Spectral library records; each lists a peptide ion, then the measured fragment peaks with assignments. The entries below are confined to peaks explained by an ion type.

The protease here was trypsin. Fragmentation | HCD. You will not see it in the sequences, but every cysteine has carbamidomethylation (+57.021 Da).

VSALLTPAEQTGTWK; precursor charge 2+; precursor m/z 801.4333
157.1340	5	int(AL-CO)
159.0925	15	Imm-W
169.0976	17	b2-H2O
185.1289	6	int(AL)
187.1076	6	b2
199.1811	5	int(LL-CO)
215.1396	6	int(LT)
227.1760	6	int(LL)
240.1347	59	b3-H2O
258.1451	21	b3
272.1610	22	int(SAL)
343.2350	14	a4
353.2195	4	b4-H2O
371.2297	14	b4
385.2454	14	int(SALL)
484.3139	4	b5
491.2613	8	y4
509.2509	8	y9++
567.3522	5	b6-H2O
592.3093	11	y5
720.3658	7	y6
849.4128	7	y7
920.4528	8	y8
999.4951	7	y9-H2O
1017.5016	100	y9
1118.5509	47	y10
1213.6326	5	y11-H2O
1231.6421	21	y11
1344.7273	4	y12
Probability correct: 99%

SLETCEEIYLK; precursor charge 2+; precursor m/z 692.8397
147.1135	22	y1
173.1288	100	a2
201.1237	40	b2
260.1984	14	y2
330.1676	6	b3
419.1247	6	int(CEE)
423.2626	14	y3
536.3492	7	y4
665.3860	6	y5
794.4392	5	y6
954.4603	14	y7
1055.5099	22	y8
1166.5359	8	y9-H2O
1184.5537	20	y9
Probability correct: 99%

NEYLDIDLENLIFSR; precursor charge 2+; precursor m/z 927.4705
175.1199	14	y1
216.0984	35	a2
226.0832	21	b2-H2O
244.0935	89	b2
262.1533	12	y2
392.1830	13	int(YLD)
407.1567	83	b3
409.2207	28	y3
522.3043	22	y4
635.3989	11	y5
749.4322	15	y6
878.4716	28	y7
991.5590	33	y8
1106.5854	86	y9
1219.6614	42	y10
1334.7025	100	y11
1447.7863	72	y12
1610.8311	20	y13
1611.8441	25	y13 isotope
Probability correct: 99%

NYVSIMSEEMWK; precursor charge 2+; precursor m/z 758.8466
159.0916	4	Imm-W
173.1291	6	int(SI-CO)
201.1239	6	int(SI)
250.1190	100	a2
261.0887	6	b2-NH3
278.1140	51	b2
332.1631	4	int(SIM)
333.1930	16	y2
346.1251	7	int(SEE)
359.1704	7	b3-H2O
360.1553	7	b3-NH3
377.1851	32	b3
446.2030	13	b4-H2O
464.2331	13	y3
477.1666	10	int(MSEE)
593.2787	10	y4
722.3099	9	y5
809.3514	17	y6
940.3939	27	y7
1053.4701	12	b9
1140.5084	52	y9
1239.5714	26	y10
Probability correct: 99%

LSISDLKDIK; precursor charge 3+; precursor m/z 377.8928
129.1023	29	y1-H2O
130.0866	9	y1-NH3
147.1130	19	y1
173.1287	100	a2
183.1136	3	b2-H2O
201.1239	22	b2
242.1872	10	y2-H2O
260.1972	32	y2
308.7061	5	y5++
357.2142	7	y3-H2O
375.2250	7	y3
403.1824	2	int(SISD)
409.7372	7	y7++
444.2465	2	int(SDLK)
472.2428	5	int(DLKD)
503.3186	8	y4
509.7942	3	y9++
616.4079	9	y5
731.4277	7	y6
800.4576	3	y7-H2O
818.4632	44	y7
Probability correct: 99%